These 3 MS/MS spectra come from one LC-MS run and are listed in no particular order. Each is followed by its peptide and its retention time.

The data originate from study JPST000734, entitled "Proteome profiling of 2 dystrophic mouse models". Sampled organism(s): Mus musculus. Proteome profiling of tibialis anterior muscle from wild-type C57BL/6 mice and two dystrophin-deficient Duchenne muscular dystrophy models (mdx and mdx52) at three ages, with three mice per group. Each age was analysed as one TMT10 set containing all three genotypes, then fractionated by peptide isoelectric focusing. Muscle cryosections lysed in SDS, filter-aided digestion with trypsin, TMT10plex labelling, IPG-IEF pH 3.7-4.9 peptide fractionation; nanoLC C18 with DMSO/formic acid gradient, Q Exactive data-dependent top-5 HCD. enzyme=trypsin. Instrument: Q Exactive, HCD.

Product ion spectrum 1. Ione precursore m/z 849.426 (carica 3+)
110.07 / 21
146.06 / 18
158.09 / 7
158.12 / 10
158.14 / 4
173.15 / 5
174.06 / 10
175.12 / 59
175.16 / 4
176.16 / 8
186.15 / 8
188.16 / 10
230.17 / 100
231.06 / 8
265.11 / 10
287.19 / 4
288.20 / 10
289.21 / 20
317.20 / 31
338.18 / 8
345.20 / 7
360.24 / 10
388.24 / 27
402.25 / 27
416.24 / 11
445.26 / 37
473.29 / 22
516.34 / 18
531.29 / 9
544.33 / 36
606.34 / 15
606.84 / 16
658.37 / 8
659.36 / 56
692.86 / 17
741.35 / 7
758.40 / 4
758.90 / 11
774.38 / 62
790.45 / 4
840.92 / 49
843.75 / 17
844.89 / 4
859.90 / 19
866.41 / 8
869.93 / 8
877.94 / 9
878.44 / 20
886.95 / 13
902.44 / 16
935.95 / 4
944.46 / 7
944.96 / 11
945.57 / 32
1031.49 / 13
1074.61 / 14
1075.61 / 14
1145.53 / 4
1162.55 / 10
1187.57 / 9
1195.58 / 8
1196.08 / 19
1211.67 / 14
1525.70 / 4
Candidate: [TMT6plex]-SAGVDDQENW[Trp->Kynurenin]HEGK[TMT6plex]ENIR
How sure: fairly confident, 90%
Other possibilities: none
Annotated peaks:
110.07 / 21 Imm-H
146.06 / 18 ?
158.09 / 7 y(1)-NH3
158.12 / 10 ?
158.14 / 4 ?
173.15 / 5 ?
174.06 / 10 ?
175.12 / 59 y(1)
175.16 / 4 ?
176.16 / 8 ?
186.15 / 8 ?
188.16 / 10 ?
230.17 / 100 whole tag
231.06 / 8 internal-DD
265.11 / 10 ?
287.19 / 4 ?
288.20 / 10 y(2)
289.21 / 20 a(1)
317.20 / 31 b(1)
338.18 / 8 ?
345.20 / 7 ?
360.24 / 10 a(2)
388.24 / 27 b(2)
402.25 / 27 y(3)
416.24 / 11 ?
445.26 / 37 b(3)
473.29 / 22 y(6) 2+
516.34 / 18 a(4)
531.29 / 9 y(4)
544.33 / 36 b(4)
606.34 / 15 y(8) 2+
606.84 / 16 y(8) 2+ isotope
658.37 / 8 ?
659.36 / 56 b(5)
692.86 / 17 y(9)-NH3 2+
741.35 / 7 ?
758.40 / 4 y(10) 2+
758.90 / 11 ?
774.38 / 62 b(6)
790.45 / 4 ?
840.92 / 49 ?
843.75 / 17 precursor-NH3 3+
844.89 / 4 ?
859.90 / 19 ?
866.41 / 8 ?
869.93 / 8 ?
877.94 / 9 y(12)-H2O 2+
878.44 / 20 y(12)-NH3 2+
886.95 / 13 y(12) 2+
902.44 / 16 b(7)
935.95 / 4 y(13)-NH3 2+
944.46 / 7 y(13) 2+
944.96 / 11 y(13) 2+ isotope
945.57 / 32 y(6)
1031.49 / 13 b(8)
1074.61 / 14 y(7)
1075.61 / 14 y(7) isotope
1145.53 / 4 b(9)
1162.55 / 10 ?
1187.57 / 9 ?
1195.58 / 8 ?
1196.08 / 19 ?
1211.67 / 14 y(8)
1525.70 / 4 ?
Retention time: 24.2 min

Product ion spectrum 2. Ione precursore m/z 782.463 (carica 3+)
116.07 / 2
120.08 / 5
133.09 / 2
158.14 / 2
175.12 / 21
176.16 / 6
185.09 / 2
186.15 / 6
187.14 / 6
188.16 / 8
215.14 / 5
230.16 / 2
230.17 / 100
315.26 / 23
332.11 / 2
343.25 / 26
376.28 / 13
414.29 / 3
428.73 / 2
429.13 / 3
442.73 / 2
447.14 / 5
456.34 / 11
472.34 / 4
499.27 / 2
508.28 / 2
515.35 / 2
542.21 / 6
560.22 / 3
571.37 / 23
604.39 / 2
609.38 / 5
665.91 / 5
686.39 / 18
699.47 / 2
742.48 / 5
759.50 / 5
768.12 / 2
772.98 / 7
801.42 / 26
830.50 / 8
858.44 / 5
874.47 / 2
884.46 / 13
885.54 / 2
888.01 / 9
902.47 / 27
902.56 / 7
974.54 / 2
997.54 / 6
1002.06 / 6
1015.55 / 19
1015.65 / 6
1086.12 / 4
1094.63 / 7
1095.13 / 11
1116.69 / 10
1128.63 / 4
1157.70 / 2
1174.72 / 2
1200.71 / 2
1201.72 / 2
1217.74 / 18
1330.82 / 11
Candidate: [TMT6plex]-ILDDDTIITTLE[Methyl]NLK[TMT6plex]R
How sure: fairly confident, 90%
Other possibilities: none
Annotated peaks:
116.07 / 2 ?
120.08 / 5 ?
133.09 / 2 ?
158.14 / 2 ?
175.12 / 21 y(1)
176.16 / 6 ?
185.09 / 2 ?
186.15 / 6 ?
187.14 / 6 internal-TI-CO
188.16 / 8 ?
215.14 / 5 internal-TI
230.16 / 2 ?
230.17 / 100 whole tag
315.26 / 23 a(1)
332.11 / 2 internal-DDT
343.25 / 26 b(1)
376.28 / 13 ?
414.29 / 3 ?
428.73 / 2 ?
429.13 / 3 ?
442.73 / 2 ?
447.14 / 5 internal-DDDT
456.34 / 11 b(2)
472.34 / 4 ?
499.27 / 2 ?
508.28 / 2 ?
515.35 / 2 y(2)-NH3
542.21 / 6 ?
560.22 / 3 ?
571.37 / 23 b(3)
604.39 / 2 ?
609.38 / 5 y(8) 2+
665.91 / 5 y(9) 2+
686.39 / 18 b(4)
699.47 / 2 ?
742.48 / 5 y(4)-NH3
759.50 / 5 y(4)
768.12 / 2 ?
772.98 / 7 y(11) 2+
801.42 / 26 b(5)
830.50 / 8 y(12) 2+
858.44 / 5 ?
874.47 / 2 a(6)
884.46 / 13 b(6)-H2O
885.54 / 2 y(5)-NH3
888.01 / 9 y(13) 2+
902.47 / 27 b(6)
902.56 / 7 y(5)
974.54 / 2 ?
997.54 / 6 b(7)-H2O
1002.06 / 6 y(15) 2+
1015.55 / 19 b(7)
1015.65 / 6 y(6)
1086.12 / 4 ?
1094.63 / 7 ?
1095.13 / 11 ?
1116.69 / 10 y(7)
1128.63 / 4 b(8)
1157.70 / 2 ?
1174.72 / 2 ?
1200.71 / 2 y(8)-NH3
1201.72 / 2 y(8)-NH3 isotope
1217.74 / 18 y(8)
1330.82 / 11 y(9)
Retention time: 59.9 min

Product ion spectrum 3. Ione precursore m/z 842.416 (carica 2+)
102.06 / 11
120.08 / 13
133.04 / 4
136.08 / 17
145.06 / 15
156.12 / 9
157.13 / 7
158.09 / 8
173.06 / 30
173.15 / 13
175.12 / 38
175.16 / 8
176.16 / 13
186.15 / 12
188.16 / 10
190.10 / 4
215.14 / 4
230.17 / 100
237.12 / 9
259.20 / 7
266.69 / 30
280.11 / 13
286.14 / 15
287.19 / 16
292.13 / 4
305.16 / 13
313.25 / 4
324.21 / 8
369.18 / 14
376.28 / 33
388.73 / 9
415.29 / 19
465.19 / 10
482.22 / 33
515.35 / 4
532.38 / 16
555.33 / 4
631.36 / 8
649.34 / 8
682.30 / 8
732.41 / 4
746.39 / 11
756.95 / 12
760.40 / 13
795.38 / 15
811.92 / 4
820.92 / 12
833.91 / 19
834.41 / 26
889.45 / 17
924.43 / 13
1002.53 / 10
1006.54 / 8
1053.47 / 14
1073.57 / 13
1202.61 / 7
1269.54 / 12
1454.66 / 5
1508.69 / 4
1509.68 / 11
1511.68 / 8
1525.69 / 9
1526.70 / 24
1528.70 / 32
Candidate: GK[TMT6plex]SEEELAEC[Carbamidomethyl]FR
How sure: confident, 99%
Other possibilities: none
Annotated peaks:
102.06 / 11 Imm-E
120.08 / 13 Imm-F
133.04 / 4 Imm-C(cam)
136.08 / 17 ?
145.06 / 15 ?
156.12 / 9 ?
157.13 / 7 ?
158.09 / 8 y(1)-NH3
173.06 / 30 ?
173.15 / 13 ?
175.12 / 38 y(1)
175.16 / 8 ?
176.16 / 13 ?
186.15 / 12 ?
188.16 / 10 ?
190.10 / 4 ?
215.14 / 4 ?
230.17 / 100 whole tag
237.12 / 9 ?
259.20 / 7 ?
266.69 / 30 ?
280.11 / 13 ?
286.14 / 15 ?
287.19 / 16 ?
292.13 / 4 ?
305.16 / 13 y(2)-NH3
313.25 / 4 ?
324.21 / 8 ?
369.18 / 14 ?
376.28 / 33 ?
388.73 / 9 ?
415.29 / 19 b(2)
465.19 / 10 y(3)-NH3
482.22 / 33 y(3)
515.35 / 4 ?
532.38 / 16 ?
555.33 / 4 ?
631.36 / 8 b(4)
649.34 / 8 ?
682.30 / 8 y(5)
732.41 / 4 a(5)
746.39 / 11 ?
756.95 / 12 ?
760.40 / 13 b(5)
795.38 / 15 y(6)
811.92 / 4 ?
820.92 / 12 ?
833.91 / 19 precursor-NH3 2+
834.41 / 26 precursor-NH3 2+ isotope
889.45 / 17 b(6)
924.43 / 13 y(7)
1002.53 / 10 b(7)
1006.54 / 8 ?
1053.47 / 14 y(8)
1073.57 / 13 b(8)
1202.61 / 7 b(9)
1269.54 / 12 y(10)
1454.66 / 5 ?
1508.69 / 4 ?
1509.68 / 11 ?
1511.68 / 8 ?
1525.69 / 9 ?
1526.70 / 24 ?
1528.70 / 32 ?
Retention time: 29.9 min